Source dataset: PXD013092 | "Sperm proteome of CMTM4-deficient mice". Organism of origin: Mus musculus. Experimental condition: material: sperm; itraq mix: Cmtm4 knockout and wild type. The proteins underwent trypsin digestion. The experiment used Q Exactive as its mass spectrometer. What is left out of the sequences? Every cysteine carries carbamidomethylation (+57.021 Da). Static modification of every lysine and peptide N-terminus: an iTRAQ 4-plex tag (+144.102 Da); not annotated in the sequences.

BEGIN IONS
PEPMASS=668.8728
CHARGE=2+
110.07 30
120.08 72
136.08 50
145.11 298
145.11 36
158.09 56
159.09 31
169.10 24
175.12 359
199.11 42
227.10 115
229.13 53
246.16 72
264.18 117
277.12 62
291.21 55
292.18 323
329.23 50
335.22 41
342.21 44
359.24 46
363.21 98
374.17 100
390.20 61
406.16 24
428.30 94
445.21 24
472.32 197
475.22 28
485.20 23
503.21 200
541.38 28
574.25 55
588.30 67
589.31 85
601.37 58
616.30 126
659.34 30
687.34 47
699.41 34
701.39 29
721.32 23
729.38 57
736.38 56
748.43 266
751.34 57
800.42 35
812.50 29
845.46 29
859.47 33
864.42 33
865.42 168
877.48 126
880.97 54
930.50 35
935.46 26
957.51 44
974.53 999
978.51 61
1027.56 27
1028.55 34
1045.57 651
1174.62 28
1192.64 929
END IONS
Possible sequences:
#1 FAPEFELLAR (confident, 99%)
Molecular formula: C61[13C]3H97N14[15N]O16
Matched intensity: 73%
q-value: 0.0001
Organism: Mus musculus
Order not fixed by the main ion series: none
Annotation:
y_8: 974.53
y_9: 1045.57
y_1: 175.12
b_1: 292.18
tag ion: 145.11
y_6: 748.43
internal PEFE: 503.21
y_4: 472.32
b_6: 865.42
internal PEFEL: 616.30
y_7: 877.48
a_1: 264.18
internal PE: 227.10
internal PEF: 374.17
b_2: 363.21
b_4: 589.31
y_2: 246.16
F immonium: 120.08
internal EF: 277.12
internal FEL: 390.20
b_7: 978.51
y_5: 601.37
internal PEFELL: 729.38
b_5: 736.38
y_1-NH3: 158.09
y_2-NH3: 229.13
y_3: 359.24
y_8-NH3: 957.51
y_3-NH3: 342.21
internal PE-CO: 199.11
a_2: 335.22
y_9-NH3: 1028.55
y_7-H2O: 859.47
y_9-H2O: 1027.56
internal AP: 169.10
internal APEF: 445.21
internal EFE: 406.16